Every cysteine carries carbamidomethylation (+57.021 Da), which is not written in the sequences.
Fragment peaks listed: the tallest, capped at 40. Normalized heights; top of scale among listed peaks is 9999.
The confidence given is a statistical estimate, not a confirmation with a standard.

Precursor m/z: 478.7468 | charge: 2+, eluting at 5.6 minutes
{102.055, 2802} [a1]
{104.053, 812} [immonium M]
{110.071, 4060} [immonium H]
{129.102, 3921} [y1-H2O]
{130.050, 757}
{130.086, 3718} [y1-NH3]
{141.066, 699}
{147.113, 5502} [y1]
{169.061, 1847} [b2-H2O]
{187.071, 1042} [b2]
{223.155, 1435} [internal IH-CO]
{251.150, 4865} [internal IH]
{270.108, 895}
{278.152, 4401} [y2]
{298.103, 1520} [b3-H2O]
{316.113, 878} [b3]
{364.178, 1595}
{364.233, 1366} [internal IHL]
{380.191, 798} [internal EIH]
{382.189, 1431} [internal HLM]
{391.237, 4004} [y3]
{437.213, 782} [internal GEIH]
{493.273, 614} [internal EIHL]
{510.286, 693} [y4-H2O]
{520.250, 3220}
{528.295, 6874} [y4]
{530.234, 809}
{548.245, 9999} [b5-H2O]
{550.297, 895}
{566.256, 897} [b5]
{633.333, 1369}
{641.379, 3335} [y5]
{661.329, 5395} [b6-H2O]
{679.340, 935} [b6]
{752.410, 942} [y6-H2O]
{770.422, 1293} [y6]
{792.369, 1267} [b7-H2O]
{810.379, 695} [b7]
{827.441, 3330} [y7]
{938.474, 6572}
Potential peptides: {"EGEIHLMK": "99%"}
Calculated mass: 955.4797 Da
Precursor error: -0.7 ppm
Share of listed intensity explained: 83%
Backbone bonds with an ion: 7 of 7

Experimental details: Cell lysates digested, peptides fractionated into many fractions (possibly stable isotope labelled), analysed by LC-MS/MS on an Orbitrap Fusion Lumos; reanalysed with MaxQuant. Recorded for this sample: material: cells. Digested with trypsin. The measurements were made on Orbitrap Fusion Lumos.